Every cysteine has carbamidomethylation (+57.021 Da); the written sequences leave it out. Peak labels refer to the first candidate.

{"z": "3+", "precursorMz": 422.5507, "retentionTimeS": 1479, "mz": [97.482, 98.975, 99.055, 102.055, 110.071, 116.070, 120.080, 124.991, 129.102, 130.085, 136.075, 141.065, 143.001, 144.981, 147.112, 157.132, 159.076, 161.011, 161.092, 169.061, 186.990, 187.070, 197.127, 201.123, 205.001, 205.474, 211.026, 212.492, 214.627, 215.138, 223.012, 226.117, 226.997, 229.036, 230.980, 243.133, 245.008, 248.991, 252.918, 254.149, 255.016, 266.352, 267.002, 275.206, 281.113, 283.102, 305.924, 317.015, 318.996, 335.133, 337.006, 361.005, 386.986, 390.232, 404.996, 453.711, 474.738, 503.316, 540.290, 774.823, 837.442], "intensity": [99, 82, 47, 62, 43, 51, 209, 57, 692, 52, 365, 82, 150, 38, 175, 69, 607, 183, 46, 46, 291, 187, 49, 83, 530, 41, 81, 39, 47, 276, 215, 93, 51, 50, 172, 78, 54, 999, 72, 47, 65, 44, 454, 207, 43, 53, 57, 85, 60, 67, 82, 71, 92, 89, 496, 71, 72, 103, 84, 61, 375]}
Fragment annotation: 129.102 is y1-H2O, 159.076 is a2, 837.442 is y7, 136.075 is imm(Y), 275.206 is y2, 187.070 is b2, 147.112 is y1, 503.316 is y4, 390.232 is y3, 540.290 is y9^2, 474.738 is y8-H2O^2, 335.133 is internal-GNY, 102.055 is imm(E), 130.085 is y1-NH3, 169.061 is b2-H2O
Proposed peptide: DAIEGNYIDKK [near certain]
Modified residues: none
Elemental formula: C55H88N14O20
Explained intensity: 34%
Cleavages seen: 6 of 10
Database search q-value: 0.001
Observed mass: 1264.630 Da
Stretches of unproven order: D1-A2, I3-E4, G5-Y7

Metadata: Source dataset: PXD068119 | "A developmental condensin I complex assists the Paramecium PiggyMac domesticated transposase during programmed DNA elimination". The sample originates from Paramecium tetraurelia. The protease used was trypsin. The experiment used timsTOF Pro 2 as its mass spectrometer.